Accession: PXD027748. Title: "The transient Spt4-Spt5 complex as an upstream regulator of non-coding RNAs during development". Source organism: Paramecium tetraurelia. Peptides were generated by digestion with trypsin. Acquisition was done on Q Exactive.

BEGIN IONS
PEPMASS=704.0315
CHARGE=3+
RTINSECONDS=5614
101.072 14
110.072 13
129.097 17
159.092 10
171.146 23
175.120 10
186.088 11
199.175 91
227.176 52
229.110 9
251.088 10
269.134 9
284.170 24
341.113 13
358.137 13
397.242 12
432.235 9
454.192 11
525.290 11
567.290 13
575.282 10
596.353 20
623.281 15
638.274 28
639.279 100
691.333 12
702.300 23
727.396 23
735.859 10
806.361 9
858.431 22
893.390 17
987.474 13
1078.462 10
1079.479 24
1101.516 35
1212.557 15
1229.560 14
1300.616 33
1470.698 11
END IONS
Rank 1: ILIDNAGLAQNEMMAQLHK - very high, 99%
Monoisotopic mass: 2109.0711 Da
Precursor error: +0.8 ppm
Intensity explained: 38%
Bond coverage: 10 of 18
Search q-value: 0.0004
Observed mass: 2109.073 Da
Order taken from the database: I3-A6, G7-L8, A15-L17, H18-K19
Interpreted peaks: 227.176 = b2; 1101.516 = y9; 1300.616 = y11; 284.170 = y2; 727.396 = y6; 858.431 = y7; 596.353 = y5; 1212.557 = y10-NH3; 101.072 = immonium Q; 1229.560 = y10; 987.474 = y8; 358.137 = int DNAG; 110.072 = immonium H; 1470.698 = y13; 735.859 = y13++